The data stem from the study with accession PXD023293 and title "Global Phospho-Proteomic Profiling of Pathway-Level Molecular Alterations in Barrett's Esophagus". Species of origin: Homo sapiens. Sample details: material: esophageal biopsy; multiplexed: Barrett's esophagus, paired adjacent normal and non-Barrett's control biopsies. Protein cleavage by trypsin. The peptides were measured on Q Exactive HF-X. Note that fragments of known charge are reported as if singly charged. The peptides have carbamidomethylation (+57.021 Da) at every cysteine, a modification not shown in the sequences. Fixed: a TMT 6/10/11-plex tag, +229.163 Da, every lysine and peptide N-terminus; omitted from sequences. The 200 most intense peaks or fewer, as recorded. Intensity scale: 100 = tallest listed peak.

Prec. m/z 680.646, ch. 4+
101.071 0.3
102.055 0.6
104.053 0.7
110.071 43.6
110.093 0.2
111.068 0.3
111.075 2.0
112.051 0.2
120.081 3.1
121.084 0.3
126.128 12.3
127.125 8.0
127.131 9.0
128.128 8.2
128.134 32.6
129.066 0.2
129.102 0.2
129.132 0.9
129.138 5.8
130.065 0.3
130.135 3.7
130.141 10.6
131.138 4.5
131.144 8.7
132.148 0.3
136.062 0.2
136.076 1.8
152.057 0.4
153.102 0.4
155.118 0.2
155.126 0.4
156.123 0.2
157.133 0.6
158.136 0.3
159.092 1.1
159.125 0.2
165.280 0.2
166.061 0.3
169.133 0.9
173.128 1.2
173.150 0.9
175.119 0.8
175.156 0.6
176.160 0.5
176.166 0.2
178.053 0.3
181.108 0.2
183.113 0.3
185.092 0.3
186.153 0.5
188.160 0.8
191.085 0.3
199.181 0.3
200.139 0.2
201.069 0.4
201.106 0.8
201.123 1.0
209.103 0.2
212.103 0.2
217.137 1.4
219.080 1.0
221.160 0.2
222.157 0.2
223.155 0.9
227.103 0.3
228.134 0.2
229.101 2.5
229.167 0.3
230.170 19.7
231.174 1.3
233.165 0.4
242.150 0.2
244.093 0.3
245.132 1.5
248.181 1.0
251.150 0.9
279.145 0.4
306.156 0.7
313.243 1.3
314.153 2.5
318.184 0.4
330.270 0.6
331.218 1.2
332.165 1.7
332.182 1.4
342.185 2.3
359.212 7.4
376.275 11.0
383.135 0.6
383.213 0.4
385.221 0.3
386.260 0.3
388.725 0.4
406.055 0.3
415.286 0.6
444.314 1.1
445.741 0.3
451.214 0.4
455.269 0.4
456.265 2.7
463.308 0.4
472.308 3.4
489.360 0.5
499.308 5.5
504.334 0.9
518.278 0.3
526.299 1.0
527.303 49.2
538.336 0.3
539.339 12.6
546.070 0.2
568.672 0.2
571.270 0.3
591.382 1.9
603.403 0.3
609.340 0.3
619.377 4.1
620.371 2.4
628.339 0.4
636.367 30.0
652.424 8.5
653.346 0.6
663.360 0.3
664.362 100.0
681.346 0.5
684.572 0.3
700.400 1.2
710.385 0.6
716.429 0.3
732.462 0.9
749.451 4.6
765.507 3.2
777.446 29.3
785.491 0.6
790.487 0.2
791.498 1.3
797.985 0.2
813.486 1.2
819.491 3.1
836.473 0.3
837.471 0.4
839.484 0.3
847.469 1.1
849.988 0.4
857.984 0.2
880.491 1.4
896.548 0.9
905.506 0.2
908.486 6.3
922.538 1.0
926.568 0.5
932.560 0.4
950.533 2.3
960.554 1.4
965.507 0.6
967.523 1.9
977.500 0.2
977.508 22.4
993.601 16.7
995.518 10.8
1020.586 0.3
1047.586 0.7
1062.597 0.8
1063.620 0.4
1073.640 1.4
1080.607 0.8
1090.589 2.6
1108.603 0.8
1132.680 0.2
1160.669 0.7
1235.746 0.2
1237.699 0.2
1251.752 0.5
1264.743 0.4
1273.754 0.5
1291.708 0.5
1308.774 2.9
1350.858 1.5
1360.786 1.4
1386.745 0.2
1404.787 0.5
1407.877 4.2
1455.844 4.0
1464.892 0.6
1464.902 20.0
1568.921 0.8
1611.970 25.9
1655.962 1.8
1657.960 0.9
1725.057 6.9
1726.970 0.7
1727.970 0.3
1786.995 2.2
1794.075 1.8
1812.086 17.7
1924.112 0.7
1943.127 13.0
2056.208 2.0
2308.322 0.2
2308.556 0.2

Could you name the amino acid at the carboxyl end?
K = lysine.

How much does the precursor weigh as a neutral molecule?
2718.555 Da, from (m/z − 1.00728) × 4.

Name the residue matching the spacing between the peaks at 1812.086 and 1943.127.
The residue mass of methionine (M) is 131.040, which matches the gap of 131.041.

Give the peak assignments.
376.275: y1 +K, 539.339: y2 +Y, 652.424: y3 +I, 765.507: y4 +I, 896.548: y5 +M, 993.601: y6 +P, 1350.858: y7 +K, 1407.877: y8 +G, 1464.902: y9 +G, 1611.970: y10 +F, 1725.057: y11 +L, 1812.086: y12 +S, 1943.127: y13 +M, 2056.208: y14 +L, 359.212: b1 +E, 456.265: b2 +P, 527.303: b3 +A, 664.362: b4 +H, 777.446: b5 +L, 908.486: b6 +M, 995.518: b7 +S, 1108.603: b8 +L, 628.339: b9^2 +F, 1726.970: b12 +GGK, 1794.075: y12-18, 445.741: b6-18^2, 977.508: b7-18, 1090.589: b8-18, 331.218: a1, 499.308: a3, 636.367: a4, 749.451: a5, 880.491: a6, 967.523: a7, 1080.607: a8, 173.128: internal SL-28, 181.108: internal AH-28, 183.113: internal SL-18, 191.085: internal MS-28, 201.069: internal MS-18, 201.106: internal PM-28, 201.123: internal SL, 209.103: internal AH, 217.137: internal LM-28, 219.080: internal MS, 223.155: internal HL-28, 229.101: internal PM, 245.132: internal LM, 251.150: internal HL, 306.156: internal PAH, 314.153: internal LMS-18, 318.184: internal LFG, 332.165: internal LMS, 342.185: internal PMI, 415.286: internal GK, 455.269: internal PMII, 472.308: internal GGK, 619.377: internal FGGK, 102.055: immonium E, 104.053: immonium M, 110.071: immonium H, 120.081: immonium F, 136.076: immonium Y, 230.170: whole tag, 126.128: reporter ion, 127.125: reporter ion, 127.131: reporter ion, 128.128: reporter ion, 128.134: reporter ion, 129.132: reporter ion, 129.138: reporter ion, 130.135: reporter ion, 130.141: reporter ion, 131.138: reporter ion, 131.144: reporter ion, 111.075: immonium H M+1, 121.084: immonium F M+1, 132.148: reporter ion M+1, 231.174: whole tag M+1, 1727.970: b12 M+1

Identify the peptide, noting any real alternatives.
EPAHLMSLFGGKPMIIYK
Confidence: 0.99

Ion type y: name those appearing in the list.
y1, y2, y3, y4, y5, y6, y7, y8, y9, y10, y11, y12, y13 and y14.